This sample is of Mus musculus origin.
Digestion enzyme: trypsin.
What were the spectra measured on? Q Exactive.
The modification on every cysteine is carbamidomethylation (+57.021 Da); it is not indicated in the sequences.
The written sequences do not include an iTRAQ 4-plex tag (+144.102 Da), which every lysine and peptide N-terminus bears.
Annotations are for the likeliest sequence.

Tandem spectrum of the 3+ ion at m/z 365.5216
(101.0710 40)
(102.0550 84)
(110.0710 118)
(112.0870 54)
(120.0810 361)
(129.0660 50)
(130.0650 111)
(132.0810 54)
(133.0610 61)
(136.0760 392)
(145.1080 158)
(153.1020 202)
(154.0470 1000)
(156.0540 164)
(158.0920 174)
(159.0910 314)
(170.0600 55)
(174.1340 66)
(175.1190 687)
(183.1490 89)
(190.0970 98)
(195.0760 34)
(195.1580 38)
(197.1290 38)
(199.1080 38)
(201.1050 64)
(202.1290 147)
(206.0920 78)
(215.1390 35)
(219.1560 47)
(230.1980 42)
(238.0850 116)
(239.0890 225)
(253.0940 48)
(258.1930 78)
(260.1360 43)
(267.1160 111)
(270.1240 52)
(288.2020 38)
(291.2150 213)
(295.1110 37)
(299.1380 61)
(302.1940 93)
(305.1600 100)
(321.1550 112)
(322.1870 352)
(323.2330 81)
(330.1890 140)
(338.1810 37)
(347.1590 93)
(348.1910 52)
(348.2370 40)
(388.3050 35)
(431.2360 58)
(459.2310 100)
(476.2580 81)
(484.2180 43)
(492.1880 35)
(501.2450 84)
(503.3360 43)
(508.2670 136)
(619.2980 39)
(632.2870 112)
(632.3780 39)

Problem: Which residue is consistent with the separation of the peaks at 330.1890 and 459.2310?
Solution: The distance between the peaks is 129.0420, which fits the residue mass of glutamate (E), 129.0426.

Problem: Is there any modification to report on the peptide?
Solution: Modifications to report: none.

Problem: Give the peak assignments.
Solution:
mz,ion
175.12,y1 +R
322.19,y2 +F
508.27,y3 +W
202.13,b1 +G
330.19,b2 +Q
459.23,b3 +E
158.09,y1-NH3
305.16,y2-NH3
619.30,y4-NH3
174.13,a1
302.19,a2
431.24,a3
101.07,Q immonium
102.06,E immonium
112.09,R-NH3 immonium
120.08,F immonium
159.09,W immonium
145.11,intact tag

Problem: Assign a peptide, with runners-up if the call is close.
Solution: GQEQWFR 98%